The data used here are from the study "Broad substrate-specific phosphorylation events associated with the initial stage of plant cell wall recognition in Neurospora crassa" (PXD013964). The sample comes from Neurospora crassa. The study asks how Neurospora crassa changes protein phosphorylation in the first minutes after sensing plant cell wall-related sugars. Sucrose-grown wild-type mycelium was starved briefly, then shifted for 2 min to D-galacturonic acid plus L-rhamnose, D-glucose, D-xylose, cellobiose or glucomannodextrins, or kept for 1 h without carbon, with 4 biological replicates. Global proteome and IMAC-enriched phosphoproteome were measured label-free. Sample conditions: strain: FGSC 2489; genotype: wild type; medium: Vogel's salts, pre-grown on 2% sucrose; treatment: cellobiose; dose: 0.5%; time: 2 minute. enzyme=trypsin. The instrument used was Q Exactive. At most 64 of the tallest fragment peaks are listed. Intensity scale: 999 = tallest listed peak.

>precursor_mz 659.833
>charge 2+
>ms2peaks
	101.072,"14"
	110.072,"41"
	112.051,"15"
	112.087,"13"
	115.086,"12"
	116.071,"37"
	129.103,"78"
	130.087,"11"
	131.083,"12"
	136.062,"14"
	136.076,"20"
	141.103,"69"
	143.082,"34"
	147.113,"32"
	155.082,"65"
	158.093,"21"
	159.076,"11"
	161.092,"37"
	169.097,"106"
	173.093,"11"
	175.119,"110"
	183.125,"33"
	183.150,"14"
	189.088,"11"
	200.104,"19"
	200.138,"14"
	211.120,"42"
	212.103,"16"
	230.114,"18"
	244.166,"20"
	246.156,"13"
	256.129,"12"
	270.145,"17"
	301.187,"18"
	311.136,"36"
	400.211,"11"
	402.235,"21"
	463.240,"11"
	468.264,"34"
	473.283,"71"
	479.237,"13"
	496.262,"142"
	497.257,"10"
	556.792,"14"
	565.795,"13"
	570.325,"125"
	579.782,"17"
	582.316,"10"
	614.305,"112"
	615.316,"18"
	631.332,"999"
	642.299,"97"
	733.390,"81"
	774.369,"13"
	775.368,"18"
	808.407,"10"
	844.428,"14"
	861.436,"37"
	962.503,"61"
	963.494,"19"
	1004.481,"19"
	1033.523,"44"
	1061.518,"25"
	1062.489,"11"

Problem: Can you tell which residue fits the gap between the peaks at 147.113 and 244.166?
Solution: Difference 97.053, in line with proline (P) (residue mass 97.053).

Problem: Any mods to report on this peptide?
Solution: The answer is no.

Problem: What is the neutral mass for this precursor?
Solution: 1317.651 Da. Working: subtract the proton mass 1.00728 from the m/z, then multiply by 2.

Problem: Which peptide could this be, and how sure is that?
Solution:
1) STPATQYPATGPK - 99%

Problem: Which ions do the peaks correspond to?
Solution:
* 147.113 = y1 +K
* 244.166 = y2 +P
* 301.187 = y3 +G
* 402.235 = y4 +T
* 570.325 = y6 +PA
* 733.390 = y7 +Y
* 861.436 = y8 +Q
* 962.503 = y9 +T
* 1033.523 = y10 +A
* 565.795 = y11++ +P
* 189.088 = b2 +ST
* 129.103 = y1-H2O
* 130.087 = y1-NH3
* 844.428 = y8-NH3
* 556.792 = y11-H2O++
* 161.092 = a2
* 101.072 = imm(Q)
* 136.076 = imm(Y)

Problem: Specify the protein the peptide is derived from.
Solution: Mediator of RNA polymerase II transcription subunit 4 (MED4, Q7SA34), residues 90 to 102.